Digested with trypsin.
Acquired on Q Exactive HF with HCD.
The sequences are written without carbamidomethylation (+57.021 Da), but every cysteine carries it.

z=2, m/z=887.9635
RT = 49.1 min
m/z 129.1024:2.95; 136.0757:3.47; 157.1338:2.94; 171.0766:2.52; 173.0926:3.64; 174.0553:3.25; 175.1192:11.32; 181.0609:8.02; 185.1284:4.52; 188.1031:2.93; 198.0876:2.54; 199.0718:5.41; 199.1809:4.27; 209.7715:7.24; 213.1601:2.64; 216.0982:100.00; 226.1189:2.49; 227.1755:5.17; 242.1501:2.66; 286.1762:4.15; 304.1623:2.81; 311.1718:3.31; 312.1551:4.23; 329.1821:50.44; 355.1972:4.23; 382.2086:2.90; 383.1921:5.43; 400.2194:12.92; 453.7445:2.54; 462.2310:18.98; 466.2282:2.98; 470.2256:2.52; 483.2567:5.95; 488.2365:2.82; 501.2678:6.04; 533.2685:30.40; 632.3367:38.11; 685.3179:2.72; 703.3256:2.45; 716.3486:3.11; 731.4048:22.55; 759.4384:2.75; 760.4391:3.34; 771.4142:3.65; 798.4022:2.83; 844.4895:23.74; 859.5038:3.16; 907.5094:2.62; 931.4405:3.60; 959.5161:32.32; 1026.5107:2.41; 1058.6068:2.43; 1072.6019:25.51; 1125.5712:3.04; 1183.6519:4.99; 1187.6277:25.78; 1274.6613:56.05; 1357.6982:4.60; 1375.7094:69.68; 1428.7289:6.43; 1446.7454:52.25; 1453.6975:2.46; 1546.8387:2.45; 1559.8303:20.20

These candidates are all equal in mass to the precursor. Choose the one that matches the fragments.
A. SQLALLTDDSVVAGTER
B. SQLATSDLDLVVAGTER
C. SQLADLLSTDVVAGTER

Select B (SQLATSDLDLVVAGTER).

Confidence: 99%
Ions assigned: 157.13 (internal LA-CO); 173.09 (internal AT); 175.12 (y1+); 185.13 (internal LA); 188.10 (a2+); 198.09 (b2-H2O+); 199.07 (b2-NH3+); 213.16 (internal LV); 216.10 (b2+); 242.15 (internal QL); 286.18 (internal LAT); 304.16 (y2+); 311.17 (b3-H2O+); 312.16 (b3-NH3+); 329.18 (b3+); 382.21 (b4-H2O+); 383.19 (b4-NH3+); 400.22 (b4+); 462.23 (y4+); 483.26 (b5-H2O+); 501.27 (b5+); 533.27 (y5+); 632.34 (y6+); 685.32 (b7-H2O+); 703.33 (b7+); 731.40 (y7+); 771.41 (y15-H2O++); 798.40 (b8-H2O+); 844.49 (y8+); 931.44 (b9+); 959.52 (y9+); 1026.51 (b10-H2O+); 1072.60 (y10+); 1125.57 (b11-H2O+); 1187.63 (y11+); 1274.66 (y12+); 1357.70 (y13-H2O+); 1375.71 (y13+); 1428.73 (y14-H2O+); 1446.75 (y14+); 1559.83 (y15+)